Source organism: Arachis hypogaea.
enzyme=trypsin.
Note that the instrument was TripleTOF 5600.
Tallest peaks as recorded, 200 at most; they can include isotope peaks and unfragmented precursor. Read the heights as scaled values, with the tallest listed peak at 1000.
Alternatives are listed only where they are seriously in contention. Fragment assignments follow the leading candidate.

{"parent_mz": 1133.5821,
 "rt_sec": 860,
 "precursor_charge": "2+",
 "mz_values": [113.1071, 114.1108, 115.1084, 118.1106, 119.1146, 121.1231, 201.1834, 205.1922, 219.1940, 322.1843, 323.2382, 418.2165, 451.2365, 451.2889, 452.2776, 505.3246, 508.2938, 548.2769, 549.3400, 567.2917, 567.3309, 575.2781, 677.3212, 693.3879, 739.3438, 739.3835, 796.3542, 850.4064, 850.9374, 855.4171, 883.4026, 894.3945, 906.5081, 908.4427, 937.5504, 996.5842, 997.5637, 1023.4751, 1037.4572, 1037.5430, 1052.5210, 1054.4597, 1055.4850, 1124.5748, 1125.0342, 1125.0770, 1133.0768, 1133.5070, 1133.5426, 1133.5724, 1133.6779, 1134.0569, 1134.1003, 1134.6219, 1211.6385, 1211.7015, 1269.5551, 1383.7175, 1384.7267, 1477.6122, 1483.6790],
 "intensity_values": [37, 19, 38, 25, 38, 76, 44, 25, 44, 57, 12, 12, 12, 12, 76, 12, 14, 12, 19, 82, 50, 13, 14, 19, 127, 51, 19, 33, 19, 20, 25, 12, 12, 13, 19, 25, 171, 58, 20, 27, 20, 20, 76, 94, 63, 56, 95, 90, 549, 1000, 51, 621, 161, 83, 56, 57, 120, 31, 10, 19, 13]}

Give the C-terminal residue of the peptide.
That is arginine (R).

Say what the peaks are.
- 113.1071: reporter
- 114.1108: reporter
- 115.1084: reporter
- 118.1106: reporter
- 119.1146: reporter
- 322.1843: y2
- 452.2776: b1
- 739.3438: b4
- 850.4064: y13++
- 883.4026: b6
- 908.4427: b12++
- 997.5637: y5
- 1125.0342: prec-NH3++
- 1269.5551: b10
- 1383.7175: y9
- 1384.7267: y9 M+1

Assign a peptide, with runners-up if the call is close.
[iTRAQ8plex]-FDGDGSGDVDK[iTRAQ8plex]NEFR (confidence 0.99)

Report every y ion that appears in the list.
y2, y5, y9 and y13.